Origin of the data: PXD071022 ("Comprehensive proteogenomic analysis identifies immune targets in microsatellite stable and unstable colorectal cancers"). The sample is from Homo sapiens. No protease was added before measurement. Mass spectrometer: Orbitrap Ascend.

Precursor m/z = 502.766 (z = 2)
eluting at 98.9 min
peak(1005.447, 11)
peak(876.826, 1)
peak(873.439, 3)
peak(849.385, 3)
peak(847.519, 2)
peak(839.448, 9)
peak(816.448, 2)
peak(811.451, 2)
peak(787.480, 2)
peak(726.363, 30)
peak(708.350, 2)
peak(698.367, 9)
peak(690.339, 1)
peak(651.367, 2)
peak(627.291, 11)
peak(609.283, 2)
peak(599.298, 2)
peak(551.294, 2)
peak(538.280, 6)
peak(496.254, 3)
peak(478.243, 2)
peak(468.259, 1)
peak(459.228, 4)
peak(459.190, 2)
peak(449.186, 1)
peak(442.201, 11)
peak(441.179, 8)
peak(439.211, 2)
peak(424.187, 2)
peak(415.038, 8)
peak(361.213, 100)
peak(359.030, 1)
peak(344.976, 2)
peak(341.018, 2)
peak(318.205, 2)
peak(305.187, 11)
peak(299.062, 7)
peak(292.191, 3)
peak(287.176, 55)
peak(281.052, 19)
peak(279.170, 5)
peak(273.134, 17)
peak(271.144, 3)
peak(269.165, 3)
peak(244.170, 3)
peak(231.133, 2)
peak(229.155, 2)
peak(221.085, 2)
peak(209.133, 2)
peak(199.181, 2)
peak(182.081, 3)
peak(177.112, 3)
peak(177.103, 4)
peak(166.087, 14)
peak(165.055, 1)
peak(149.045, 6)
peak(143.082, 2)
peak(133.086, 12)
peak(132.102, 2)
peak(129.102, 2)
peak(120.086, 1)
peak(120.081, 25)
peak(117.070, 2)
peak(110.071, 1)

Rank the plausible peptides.
#1 STLGHMVLF (prob. 99%)

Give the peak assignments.
166.087 = y1+; 279.170 = y2+; 816.448 = y7+; 496.254 = b5+; 627.291 = b6+; 726.363 = b7+; 839.448 = b8+; 478.243 = b5-H2O+; 609.283 = b6-H2O+; 708.350 = b7-H2O+; 468.259 = a5+; 599.298 = a6+; 698.367 = a7+; 811.451 = a8+; 439.211 = int. LGHM; 110.071 = H immonium; 120.081 = F immonium

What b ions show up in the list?
b5, b6, b7 and b8.

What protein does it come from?
NADH-cytochrome b5 reductase 3 (CYB5R3, P00387), residues 6 to 14.

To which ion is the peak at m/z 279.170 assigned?
The peak at m/z 279.170 is assigned to y2+, which represents the last 2 residues (LF), charge 1+.

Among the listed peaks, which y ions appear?
y1, y2 and y7.